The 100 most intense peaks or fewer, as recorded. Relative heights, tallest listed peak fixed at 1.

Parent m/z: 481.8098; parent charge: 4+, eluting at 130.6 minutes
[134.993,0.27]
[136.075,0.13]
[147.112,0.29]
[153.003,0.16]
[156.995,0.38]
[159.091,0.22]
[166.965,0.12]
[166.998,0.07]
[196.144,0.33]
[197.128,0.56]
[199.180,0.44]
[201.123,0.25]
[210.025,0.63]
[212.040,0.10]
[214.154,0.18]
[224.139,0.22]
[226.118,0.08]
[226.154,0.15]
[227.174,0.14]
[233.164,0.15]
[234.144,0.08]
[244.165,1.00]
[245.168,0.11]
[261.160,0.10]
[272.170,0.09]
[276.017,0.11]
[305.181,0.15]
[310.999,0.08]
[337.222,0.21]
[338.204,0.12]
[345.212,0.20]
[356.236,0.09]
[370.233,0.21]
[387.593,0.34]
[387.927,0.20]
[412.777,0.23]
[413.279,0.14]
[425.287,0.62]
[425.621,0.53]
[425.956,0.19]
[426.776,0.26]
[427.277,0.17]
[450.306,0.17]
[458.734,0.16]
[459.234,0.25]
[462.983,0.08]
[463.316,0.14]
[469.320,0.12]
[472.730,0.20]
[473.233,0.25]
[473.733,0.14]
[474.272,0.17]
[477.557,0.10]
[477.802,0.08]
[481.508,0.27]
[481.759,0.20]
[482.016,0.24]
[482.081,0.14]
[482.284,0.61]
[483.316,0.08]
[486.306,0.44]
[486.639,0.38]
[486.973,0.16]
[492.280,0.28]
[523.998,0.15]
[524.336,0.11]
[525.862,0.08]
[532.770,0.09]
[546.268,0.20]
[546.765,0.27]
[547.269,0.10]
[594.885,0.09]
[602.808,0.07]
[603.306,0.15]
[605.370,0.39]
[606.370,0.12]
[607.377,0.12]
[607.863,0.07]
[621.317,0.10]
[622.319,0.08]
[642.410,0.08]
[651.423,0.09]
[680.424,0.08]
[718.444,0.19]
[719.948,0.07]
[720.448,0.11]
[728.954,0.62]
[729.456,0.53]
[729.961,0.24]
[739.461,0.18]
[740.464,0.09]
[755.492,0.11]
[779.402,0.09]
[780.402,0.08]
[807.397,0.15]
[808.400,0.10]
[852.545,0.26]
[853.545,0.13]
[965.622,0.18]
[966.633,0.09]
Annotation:
mz,ion
147.112,y1
244.165,y2
345.212,y3
492.280,y4
605.370,y5
718.444,y6
680.424,y11 2+
728.954,y12 2+
486.306,y12 3+
523.998,y13 3+
226.154,y2-H2O
474.272,y4-H2O
719.948,y12-H2O 2+
720.448,y12-NH3 2+
224.139,b2-H2O
337.222,b3-H2O
338.204,b3-NH3
450.306,b4-H2O
594.885,b10-H2O 2+
651.423,b11-H2O 2+
214.154,a2
477.557,prec-NH3 4+
739.461,internal PFRKPL
245.168,y2 isotope
486.639,y12 3+ isotope
486.973,y12 3+ 2nd isotope
524.336,y13 3+ isotope
606.370,y5 isotope
729.456,y12 2+ isotope
729.961,y12 2+ 2nd isotope
740.464,internal PFRKPL isotope
Peptide call: QILLPFRKPLIIFTPK [near certain, 99%]
Observed mass: 1923.210 Da | Residues the ladder does not order: Q1-L3, F6-L10

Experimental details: Species in the dataset: Homo sapiens and Mus musculus. For digestion, trypsin was used. Run on Q Exactive.